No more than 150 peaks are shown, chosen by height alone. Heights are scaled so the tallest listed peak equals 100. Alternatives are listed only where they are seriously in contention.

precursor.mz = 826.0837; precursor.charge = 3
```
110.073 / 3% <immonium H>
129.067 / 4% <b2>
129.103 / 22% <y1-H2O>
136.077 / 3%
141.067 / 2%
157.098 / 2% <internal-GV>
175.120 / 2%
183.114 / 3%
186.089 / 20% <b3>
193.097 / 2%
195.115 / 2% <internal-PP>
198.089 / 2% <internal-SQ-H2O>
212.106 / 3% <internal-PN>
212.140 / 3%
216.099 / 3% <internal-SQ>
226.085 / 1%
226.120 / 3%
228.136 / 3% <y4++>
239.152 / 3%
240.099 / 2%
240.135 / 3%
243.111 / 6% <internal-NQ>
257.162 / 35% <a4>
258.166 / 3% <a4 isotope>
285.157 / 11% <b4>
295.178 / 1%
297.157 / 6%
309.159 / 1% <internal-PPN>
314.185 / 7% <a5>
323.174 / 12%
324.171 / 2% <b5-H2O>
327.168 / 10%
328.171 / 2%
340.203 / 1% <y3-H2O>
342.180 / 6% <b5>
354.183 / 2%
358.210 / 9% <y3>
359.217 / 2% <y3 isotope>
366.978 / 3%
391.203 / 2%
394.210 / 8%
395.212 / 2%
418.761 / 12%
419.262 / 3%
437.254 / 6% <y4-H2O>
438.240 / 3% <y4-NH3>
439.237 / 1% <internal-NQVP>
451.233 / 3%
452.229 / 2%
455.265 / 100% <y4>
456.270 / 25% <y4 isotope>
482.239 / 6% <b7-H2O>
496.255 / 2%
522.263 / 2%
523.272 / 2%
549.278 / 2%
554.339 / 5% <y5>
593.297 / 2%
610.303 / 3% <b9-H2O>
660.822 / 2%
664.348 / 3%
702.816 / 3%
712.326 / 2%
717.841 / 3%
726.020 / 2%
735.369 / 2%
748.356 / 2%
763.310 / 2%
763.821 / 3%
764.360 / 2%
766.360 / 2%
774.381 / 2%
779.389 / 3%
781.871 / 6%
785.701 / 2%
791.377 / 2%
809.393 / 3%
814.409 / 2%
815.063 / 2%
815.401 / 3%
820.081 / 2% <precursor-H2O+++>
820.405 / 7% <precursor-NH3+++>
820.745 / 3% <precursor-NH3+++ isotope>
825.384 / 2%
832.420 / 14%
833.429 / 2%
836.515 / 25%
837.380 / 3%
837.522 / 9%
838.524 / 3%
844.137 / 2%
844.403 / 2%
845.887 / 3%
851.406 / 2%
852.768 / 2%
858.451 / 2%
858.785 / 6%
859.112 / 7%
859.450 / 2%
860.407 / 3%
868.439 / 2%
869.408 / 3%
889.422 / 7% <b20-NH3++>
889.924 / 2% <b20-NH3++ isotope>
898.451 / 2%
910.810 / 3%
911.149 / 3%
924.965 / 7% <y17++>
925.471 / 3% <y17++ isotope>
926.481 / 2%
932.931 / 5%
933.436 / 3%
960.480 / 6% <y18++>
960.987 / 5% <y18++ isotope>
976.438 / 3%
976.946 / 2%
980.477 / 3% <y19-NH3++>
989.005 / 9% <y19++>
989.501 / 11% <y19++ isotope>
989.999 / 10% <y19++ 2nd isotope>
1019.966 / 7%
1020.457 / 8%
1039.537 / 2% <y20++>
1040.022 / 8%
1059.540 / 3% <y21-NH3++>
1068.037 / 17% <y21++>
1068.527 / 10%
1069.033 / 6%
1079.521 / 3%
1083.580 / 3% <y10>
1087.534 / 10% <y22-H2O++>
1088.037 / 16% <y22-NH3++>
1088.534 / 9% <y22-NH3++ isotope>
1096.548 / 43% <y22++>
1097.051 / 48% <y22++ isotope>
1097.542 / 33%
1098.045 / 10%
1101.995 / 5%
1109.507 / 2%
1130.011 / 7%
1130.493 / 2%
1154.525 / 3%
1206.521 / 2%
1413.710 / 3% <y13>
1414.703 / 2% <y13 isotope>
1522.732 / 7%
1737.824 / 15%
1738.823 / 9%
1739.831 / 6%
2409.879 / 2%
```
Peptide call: GAGVGGTGAGLQHSQDSSLNQVPPNK
Posterior probability: 99%
Runners-up: none close
Molecular formula: C102H166N34O38; Precursor mass error: +7.7 ppm; Explained intensity: 56%; Cleavages seen: 13 of 25; Protein match: Cyclin-dependent kinase 19 (CDK19, Q9BWU1); Location: 413-438; Protein's organism: Homo sapiens; Measured neutral mass: 2475.229 Da

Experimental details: The sample derives from Homo sapiens. How were the ions fragmented? By HCD.